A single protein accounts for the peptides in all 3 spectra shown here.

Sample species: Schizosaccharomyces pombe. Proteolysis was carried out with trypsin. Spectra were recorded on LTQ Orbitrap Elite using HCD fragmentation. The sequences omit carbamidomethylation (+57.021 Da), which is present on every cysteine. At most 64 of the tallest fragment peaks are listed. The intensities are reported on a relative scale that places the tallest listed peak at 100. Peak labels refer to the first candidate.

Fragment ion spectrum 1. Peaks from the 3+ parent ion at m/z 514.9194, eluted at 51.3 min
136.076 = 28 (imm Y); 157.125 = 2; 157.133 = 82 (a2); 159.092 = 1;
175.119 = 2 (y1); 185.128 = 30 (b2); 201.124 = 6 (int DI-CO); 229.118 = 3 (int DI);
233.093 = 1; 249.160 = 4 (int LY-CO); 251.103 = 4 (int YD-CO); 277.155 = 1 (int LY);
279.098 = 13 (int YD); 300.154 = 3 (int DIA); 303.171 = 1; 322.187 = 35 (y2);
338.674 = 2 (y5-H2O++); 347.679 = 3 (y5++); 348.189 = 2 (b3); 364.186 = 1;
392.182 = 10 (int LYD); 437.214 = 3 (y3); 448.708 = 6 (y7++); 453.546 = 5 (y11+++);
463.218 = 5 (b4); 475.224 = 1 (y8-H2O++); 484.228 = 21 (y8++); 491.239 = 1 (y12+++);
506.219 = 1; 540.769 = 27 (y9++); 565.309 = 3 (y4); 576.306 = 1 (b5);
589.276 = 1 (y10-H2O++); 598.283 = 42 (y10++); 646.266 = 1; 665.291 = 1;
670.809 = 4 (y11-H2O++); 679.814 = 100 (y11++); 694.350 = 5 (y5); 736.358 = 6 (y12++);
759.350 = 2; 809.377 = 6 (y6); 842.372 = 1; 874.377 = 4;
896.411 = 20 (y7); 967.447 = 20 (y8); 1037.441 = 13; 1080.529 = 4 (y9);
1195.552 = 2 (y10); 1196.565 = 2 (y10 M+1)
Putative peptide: ALYDIASDEKDFR (99%)

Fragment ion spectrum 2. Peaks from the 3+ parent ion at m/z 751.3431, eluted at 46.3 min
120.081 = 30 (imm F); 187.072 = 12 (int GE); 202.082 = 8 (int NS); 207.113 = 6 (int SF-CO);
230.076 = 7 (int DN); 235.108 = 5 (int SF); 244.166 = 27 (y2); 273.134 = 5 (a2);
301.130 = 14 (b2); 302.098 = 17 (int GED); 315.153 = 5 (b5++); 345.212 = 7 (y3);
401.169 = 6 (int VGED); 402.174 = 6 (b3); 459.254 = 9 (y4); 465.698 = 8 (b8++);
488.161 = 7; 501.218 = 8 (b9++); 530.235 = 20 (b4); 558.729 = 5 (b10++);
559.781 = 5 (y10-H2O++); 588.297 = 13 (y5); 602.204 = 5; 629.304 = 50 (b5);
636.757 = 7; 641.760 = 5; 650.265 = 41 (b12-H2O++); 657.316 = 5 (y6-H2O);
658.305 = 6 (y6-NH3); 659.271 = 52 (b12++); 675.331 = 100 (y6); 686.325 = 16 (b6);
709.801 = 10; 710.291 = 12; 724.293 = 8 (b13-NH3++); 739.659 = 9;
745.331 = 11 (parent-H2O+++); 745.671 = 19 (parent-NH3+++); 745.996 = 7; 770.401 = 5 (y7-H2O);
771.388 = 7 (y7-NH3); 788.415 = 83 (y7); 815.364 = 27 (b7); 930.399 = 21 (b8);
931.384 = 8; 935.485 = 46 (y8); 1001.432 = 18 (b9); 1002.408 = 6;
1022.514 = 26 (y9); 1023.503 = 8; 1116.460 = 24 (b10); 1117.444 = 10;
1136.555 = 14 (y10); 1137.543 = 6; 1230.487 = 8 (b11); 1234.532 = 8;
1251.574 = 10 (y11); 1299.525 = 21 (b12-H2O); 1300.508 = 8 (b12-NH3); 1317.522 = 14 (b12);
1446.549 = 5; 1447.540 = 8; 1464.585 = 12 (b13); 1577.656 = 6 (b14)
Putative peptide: HYTQVGEDADNSFISENTPK (99%)

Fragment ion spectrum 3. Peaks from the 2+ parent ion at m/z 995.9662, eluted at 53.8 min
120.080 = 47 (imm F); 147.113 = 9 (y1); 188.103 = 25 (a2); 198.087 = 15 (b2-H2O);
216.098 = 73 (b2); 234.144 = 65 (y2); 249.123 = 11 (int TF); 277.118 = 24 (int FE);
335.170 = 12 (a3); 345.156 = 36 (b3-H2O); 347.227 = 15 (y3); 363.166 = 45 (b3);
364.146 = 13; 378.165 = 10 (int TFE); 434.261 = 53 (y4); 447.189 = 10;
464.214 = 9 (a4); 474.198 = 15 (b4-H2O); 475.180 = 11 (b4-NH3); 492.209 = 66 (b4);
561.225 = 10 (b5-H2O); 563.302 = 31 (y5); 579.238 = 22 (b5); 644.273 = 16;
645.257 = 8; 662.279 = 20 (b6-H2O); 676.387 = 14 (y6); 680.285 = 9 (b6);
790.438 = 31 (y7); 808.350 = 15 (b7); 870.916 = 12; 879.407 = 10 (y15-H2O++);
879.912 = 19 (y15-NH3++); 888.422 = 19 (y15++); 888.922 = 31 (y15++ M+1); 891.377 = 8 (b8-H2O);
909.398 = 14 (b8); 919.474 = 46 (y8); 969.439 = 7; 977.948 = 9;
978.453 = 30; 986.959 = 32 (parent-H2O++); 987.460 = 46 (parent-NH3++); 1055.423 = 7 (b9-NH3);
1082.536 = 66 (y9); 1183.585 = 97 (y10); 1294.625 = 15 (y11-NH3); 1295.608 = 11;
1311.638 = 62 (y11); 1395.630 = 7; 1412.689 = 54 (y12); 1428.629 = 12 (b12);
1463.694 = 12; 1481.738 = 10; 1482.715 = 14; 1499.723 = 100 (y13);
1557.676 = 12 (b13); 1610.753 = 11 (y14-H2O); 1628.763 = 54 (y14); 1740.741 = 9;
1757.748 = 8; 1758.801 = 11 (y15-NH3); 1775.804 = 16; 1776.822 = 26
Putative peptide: NTFESTQTYENLESISK (99%)

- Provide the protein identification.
  WW domain-containing protein C2F3.14c (SPAC2F3.14c, O14097).

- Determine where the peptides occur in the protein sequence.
  HYTQVGEDADNSFISENTPK (46-65), NTFESTQTYENLESISK (66-82), ALYDIASDEKDFR (312-324).

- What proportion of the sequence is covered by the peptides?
  That is 50 of 331 residues, so 15%.